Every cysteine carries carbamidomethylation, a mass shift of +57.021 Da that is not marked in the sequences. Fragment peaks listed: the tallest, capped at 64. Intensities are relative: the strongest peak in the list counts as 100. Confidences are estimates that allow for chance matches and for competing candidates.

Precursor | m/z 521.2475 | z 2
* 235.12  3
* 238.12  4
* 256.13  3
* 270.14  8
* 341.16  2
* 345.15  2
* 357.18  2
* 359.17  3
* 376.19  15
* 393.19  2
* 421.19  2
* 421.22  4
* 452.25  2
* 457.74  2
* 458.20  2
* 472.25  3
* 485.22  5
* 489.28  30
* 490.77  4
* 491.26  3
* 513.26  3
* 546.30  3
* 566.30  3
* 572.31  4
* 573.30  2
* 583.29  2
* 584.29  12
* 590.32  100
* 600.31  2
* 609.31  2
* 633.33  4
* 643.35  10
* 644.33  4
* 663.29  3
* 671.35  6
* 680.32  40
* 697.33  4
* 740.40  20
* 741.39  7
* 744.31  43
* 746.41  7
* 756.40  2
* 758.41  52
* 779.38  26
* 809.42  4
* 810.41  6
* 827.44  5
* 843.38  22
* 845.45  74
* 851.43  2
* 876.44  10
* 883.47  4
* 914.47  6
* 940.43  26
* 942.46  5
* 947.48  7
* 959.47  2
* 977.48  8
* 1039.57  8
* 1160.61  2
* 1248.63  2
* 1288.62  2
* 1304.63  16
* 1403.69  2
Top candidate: TPVCVYM[+15.9949]R
Reliability: confident
Runners-up: nothing close
Modifications: oxidation on M7
Elemental formula: C44H72N12O13S2
Theoretical neutral mass: 1040.4783 Da
Mass error: +2.0 ppm
Bonds covered: 5 of 7
Observed mass: 1040.480 Da
Peak identities: 421.22 is y3-64, 458.20 is b4, 485.22 is y3, 584.29 is y4, 680.32 is y5-64, 744.31 is y5, 779.38 is y6-64, 843.38 is y6, 876.44 is y7-64, 940.43 is y7

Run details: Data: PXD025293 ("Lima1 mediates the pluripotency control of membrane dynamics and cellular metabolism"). In terms of species, the sample is from Mus musculus. Recorded for this sample: treatment: proximity-dependent biotinylation of Lima1 interactors; extract: anti-biotin antibody enrichment of biotinylated peptides. The digest was prepared with trypsin. Instrument | timsTOF Pro. Fragment peaks have been charge-reduced to 1+ wherever their charge could be determined.